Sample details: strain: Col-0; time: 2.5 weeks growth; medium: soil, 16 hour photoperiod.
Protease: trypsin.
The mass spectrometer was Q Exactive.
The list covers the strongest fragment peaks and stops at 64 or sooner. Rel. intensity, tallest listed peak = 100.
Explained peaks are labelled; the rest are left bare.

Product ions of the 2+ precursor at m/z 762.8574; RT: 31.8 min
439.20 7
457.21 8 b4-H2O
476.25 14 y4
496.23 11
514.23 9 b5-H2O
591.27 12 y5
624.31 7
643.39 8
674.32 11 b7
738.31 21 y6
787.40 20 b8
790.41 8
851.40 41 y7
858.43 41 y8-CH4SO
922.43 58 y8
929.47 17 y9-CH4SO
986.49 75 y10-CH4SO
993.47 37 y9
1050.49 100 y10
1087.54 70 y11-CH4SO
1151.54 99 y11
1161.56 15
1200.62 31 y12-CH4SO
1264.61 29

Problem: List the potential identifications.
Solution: EMLTGAALM[Oxidation]DEATR
Assignment confidence: very high
Lower-ranked matches: n/a

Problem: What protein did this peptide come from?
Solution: Glucose-6-phosphate isomerase 1, chloroplastic (PGI1, Q8H103), residues 329 to 342; number of other genes with the same peptide: 2.